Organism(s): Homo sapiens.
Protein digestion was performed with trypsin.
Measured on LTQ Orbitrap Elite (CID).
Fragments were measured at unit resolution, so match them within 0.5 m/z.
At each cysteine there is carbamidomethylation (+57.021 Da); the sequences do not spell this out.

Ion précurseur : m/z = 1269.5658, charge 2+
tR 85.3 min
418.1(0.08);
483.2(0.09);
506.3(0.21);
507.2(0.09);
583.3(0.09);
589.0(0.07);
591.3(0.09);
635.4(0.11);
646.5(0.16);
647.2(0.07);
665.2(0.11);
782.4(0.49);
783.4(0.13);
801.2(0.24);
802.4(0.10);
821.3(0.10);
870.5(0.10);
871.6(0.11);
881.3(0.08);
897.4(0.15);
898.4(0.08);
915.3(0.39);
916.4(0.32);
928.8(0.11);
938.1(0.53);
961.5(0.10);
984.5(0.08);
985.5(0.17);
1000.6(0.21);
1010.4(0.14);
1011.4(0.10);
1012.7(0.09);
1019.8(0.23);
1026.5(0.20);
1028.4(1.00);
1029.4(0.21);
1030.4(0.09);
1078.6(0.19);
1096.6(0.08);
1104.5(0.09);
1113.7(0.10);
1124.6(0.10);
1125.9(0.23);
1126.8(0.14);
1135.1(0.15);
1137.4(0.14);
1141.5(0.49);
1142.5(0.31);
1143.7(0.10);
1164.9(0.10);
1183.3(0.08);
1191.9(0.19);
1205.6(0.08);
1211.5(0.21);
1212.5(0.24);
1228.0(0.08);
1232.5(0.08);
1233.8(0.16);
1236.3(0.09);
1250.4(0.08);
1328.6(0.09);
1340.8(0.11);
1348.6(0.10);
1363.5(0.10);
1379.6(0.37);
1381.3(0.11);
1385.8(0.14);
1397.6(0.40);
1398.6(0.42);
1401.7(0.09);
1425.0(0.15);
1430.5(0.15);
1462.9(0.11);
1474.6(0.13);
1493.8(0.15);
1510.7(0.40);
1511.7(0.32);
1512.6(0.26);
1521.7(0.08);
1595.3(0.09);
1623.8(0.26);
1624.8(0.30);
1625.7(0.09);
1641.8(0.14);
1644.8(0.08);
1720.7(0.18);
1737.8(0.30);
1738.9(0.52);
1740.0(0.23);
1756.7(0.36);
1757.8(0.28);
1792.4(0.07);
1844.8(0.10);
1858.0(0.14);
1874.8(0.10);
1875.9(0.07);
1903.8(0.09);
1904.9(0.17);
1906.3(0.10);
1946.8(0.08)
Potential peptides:
1) (fo)-EIETYHNLLEGGQEDFESSGAGK - 0.85
2) EIET(fo)YHNLLEGGQEDFESSGAGK - 0.05
Modifications: formylation on the N-terminus | Formula: C108H160N28O43 | Precursor mass error: -0.9 ppm | Share of listed intensity explained: 47% | Bond coverage: 11 of 22 | Protein match: Keratin, type I cytoskeletal 9 (KRT9, P35527) | Taxon: Homo sapiens | Neutral mass: 2537.117 Da | Residues whose order the peaks leave open: E1-Y5, E10-G11, G12-Q13, S18-K23
Fragment assignments, assuming the first:
m/z 506.3: y6
m/z 635.4: y7
m/z 782.4: y8
m/z 1026.5: y10
m/z 1211.5: y12
m/z 1397.6: y14
m/z 1510.7: y15
m/z 1623.8: y16
m/z 1737.8: y17
m/z 1874.8: y18
m/z 938.1: y18^2
m/z 801.2: b6
m/z 915.3: b7
m/z 1028.4: b8
m/z 1141.5: b9
m/z 1641.8: b14
m/z 1756.7: b15
m/z 1903.8: b16
m/z 1137.4: y11-17
m/z 483.2: b4-18
m/z 1010.4: b8-18
m/z 1124.6: b9-17
m/z 1113.7: a9
m/z 897.4: y9 or b7-18
m/z 507.2: y6 13C
m/z 1029.4: b8 13C
m/z 1142.5: b9 13C
m/z 1398.6: y14 13C
m/z 1511.7: y15 13C
m/z 1757.8: b15 13C
m/z 1875.9: y18 13C